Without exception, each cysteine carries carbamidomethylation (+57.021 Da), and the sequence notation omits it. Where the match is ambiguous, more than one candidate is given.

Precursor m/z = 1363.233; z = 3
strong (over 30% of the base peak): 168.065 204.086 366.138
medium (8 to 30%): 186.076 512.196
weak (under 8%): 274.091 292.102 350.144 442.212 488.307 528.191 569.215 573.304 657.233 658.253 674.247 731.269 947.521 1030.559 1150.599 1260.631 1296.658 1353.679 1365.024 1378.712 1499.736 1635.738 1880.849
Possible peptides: {"NMTLLVEK with an N-glycan of about 3139 Da, composition not settled, taking the precursor as the M+1 isotope peak": "probable, 90%"}
Annotated peaks:
* 168.065 = oxonium HexNAc-2H2O
* 186.076 = oxonium HexNAc-H2O
* 204.086 = oxonium HexNAc
* 274.091 = oxonium NeuAc-H2O
* 292.102 = oxonium NeuAc
* 366.138 = oxonium HexHexNAc
* 442.212 = b4-H2O
* 488.307 = y4
* 512.196 = oxonium HexHexNAcFuc
* 528.191 = oxonium Hex2HexNAc
* 573.304 = b5
* 657.233 = oxonium HexHexNAcNeuAc
* 947.521 = Y0
* 1150.599 = Y1
* 1296.658 = Y1+Fuc
* 1353.679 = Y2
* 1499.736 = Y2+Fuc

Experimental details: Proteins were digested with trypsin. The technique used to fragment the peptides was HCD.